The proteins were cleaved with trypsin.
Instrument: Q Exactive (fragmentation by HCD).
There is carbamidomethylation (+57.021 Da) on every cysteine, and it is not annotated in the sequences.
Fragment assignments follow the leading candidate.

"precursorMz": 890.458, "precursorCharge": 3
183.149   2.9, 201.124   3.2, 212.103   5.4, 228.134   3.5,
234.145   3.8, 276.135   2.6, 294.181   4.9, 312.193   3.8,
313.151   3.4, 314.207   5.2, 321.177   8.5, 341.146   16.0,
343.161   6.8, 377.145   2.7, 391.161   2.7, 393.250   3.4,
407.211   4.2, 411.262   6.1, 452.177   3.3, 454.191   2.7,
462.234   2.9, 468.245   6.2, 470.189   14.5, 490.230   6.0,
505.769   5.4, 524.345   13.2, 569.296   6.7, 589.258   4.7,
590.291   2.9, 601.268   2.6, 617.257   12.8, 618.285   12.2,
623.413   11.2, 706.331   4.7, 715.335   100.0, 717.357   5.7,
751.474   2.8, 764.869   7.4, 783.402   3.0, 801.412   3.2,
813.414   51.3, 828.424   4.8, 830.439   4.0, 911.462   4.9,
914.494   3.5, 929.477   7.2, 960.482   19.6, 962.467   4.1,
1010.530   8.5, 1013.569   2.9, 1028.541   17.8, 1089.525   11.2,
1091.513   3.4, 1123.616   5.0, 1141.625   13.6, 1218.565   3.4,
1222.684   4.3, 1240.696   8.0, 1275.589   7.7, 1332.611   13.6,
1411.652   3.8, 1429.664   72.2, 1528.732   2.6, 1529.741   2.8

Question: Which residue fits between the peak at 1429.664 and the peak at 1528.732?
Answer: Subtraction gives 99.068, which matches the residue mass of valine (V) (99.068).

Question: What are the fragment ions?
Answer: 234.145 = y2 +SK, 321.177 = y3 +S, 468.245 = y4 +F, 569.296 = y5 +T, 813.414 = y7 +PF, 407.211 = y7++, 960.482 = y8 +F, 1089.525 = y9 +E, 1218.565 = y10 +E, 1275.589 = y11 +G, 1332.611 = y12 +G, 1429.664 = y13 +P, 1528.732 = y14 +V, 764.869 = y14++, 228.134 = b3 +GGI, 343.161 = b4 +D, 490.230 = b5 +F, 618.285 = b6 +Q, 715.335 = b7 +P, 828.424 = b8 +I, 929.477 = b9 +T, 1028.541 = b10 +V, 1141.625 = b11 +L, 1240.696 = b12 +V, 1411.652 = y13-H2O, 706.331 = y13-H2O++, 601.268 = b6-NH3, 911.462 = b9-H2O, 1010.530 = b10-H2O, 1123.616 = b11-H2O, 1222.684 = b12-H2O, 462.234 = a5, 590.291 = a6, 201.124 = internal-TV, 212.103 = internal-PGG, 276.135 = internal-FQ, 294.181 = internal-PIT-H2O, 312.193 = internal-PIT, 314.207 = internal-ITV, 341.146 = internal-PGGE, 391.161 = internal-DFQ, 411.262 = internal-PITV, 470.189 = internal-PGGEE, 524.345 = internal-PITVL, 617.257 = internal-PGGEEF, 623.413 = internal-PITVLV, 1529.741 = y14 M+1

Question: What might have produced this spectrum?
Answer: GGIDFQPITVLVPGGEEFPFTFSSK
Certainty: 99%

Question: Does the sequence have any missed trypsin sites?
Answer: Count: 0.

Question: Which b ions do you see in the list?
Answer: b3, b4, b5, b6, b7, b8, b9, b10, b11 and b12.

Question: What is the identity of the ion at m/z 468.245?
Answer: The ion y4 accounts for m/z 468.245: the last 4 residues (FSSK), charge 1+.

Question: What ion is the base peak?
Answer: The ion b7 gives the peak at m/z 715.335; it corresponds to the first 7 residues (GGIDFQP), charge 1+.